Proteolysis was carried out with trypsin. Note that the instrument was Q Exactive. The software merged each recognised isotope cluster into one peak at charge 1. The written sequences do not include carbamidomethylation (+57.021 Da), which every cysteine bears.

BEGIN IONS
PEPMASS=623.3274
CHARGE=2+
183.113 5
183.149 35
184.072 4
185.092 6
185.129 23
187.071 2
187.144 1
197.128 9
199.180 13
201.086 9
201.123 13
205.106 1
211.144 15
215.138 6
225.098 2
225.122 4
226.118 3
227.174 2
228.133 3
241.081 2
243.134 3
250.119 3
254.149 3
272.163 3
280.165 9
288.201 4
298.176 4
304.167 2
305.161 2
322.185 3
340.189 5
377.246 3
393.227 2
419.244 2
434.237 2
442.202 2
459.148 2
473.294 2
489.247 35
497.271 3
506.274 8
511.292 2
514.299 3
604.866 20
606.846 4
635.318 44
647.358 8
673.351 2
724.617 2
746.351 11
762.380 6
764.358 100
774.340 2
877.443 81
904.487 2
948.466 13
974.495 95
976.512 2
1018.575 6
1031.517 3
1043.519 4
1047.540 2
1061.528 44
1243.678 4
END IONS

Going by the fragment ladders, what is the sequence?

Charge 2+ and m/z 623.3274 put the neutral mass of the precursor at 1244.640 Da.

y ladder as read from the C-terminus, with water plus a proton (19.018) as the base:
y2 288.201: +269.183 = possibly L/I + R (order not shown)
y ion 506.274: +218.073 = possibly A + M(+15.99), or M + S (order not shown)
y ion 635.318: +129.044 = E
y ion 764.358: +129.040 = E
y ion 877.443: +113.085 = L/I
y ion 974.495: +97.052 = P
y ion 1061.528: +87.033 = S
Whole peptide (MH+) minus the last y ion: 184.12 = possibly A + L/I (order not shown)

The b series is read from the N-terminus and starts from a proton (1.007):
b2 185.129: +184.122 = possibly A + L/I (order not shown)
b3 272.163: +87.034 = S

Putting the steps together: [gap 184.122]SPLEE[gap 218.073][gap 269.183]. This is not a full sequence. L = Leu or Ile.

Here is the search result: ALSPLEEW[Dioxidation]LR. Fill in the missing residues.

184.122 = AL (calculated 184.121)
218.073 = W[Dioxidation] (calculated 218.069)
269.183 = LR (calculated 269.185)
Peptide mass: 1244.640 Da (calculated).

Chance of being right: 90%
Ions assigned: y(2) +LR 288.20, y(3) +W[Dioxidation] 506.27, y(4) +E 635.32, y(5) +E 764.36, y(6) +L 877.44, y(7) +P 974.50, y(8) +S 1061.53, b(2) +AL 185.13, b(3) +S 272.16, y(3)-NH3 489.25, y(5)-H2O 746.35, y(8)-H2O 1043.52, b(3)-H2O 254.15, int LS-H2O 183.11, int PL-CO 183.15, int SP 185.09, int LS 201.12, int PL 211.14, int LE-CO 215.14, int LE-H2O 225.12, int LE 243.13, int LSP-H2O 280.17, int LSP 298.18, int PLE 340.19